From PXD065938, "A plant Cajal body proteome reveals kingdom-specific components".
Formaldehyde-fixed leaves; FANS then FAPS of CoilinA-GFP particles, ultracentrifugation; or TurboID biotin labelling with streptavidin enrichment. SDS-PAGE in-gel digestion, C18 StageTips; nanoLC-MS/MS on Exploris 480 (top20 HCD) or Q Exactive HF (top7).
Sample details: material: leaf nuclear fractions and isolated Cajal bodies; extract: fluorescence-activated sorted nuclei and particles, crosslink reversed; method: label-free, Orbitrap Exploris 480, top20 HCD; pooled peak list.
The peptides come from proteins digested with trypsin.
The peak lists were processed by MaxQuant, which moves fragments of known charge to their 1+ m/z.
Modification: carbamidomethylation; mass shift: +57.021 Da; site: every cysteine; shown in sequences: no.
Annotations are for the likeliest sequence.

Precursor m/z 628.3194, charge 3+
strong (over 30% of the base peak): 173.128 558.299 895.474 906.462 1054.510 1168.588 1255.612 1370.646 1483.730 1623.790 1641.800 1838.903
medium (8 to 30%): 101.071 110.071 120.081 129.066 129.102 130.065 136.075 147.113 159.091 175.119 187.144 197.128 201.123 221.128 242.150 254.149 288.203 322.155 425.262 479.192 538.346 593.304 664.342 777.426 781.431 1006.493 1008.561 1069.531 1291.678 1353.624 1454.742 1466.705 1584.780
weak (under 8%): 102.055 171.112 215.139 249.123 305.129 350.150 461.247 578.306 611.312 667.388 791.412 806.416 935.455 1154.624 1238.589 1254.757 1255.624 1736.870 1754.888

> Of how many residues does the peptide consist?
It contains 17 residues.

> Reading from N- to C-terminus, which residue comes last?
R, arginine.

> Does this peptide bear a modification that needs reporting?
Yes, it bears deamidation on N7.

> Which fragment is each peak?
{"a(2)": 101.071, "immonium E": 102.055, "immonium H": 110.071, "b(2)": 129.066, "internal LG": 171.112, "y(1)": 175.119, "internal TL-CO": 187.144, "internal TL-H2O": 197.128, "internal TL": 215.139, "b(3)": 242.150, "y(2)": 288.203, "y(3)": 425.262, "y(4)": 538.346, "y(5)": 667.388, "y(6)": 781.431, "y(7)": 895.474, "y(8)": 1008.561, "y(9)": 1168.588, "y(10)-NH3": 1238.589, "y(10)": 1255.624, "y(11)-NH3": 1353.624, "y(11)": 1370.646, "y(12)-NH3": 1466.705, "y(12)": 1483.730, "y(13)": 1584.780, "y(14)-H2O": 1623.790, "y(14)": 1641.800, "y(15)-H2O": 1736.870, "y(15)": 1754.888}

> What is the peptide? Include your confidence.
1. GALGTLN(deam)SCLNNELHLR [high, 98%]

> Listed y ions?
y1, y2, y3, y4, y5, y6, y7, y8, y9, y10, y11, y12, y13, y14 and y15.

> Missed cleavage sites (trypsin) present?
There are none.

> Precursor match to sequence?
Since the calculated m/z is 628.3195, the error works out to -0.2 ppm.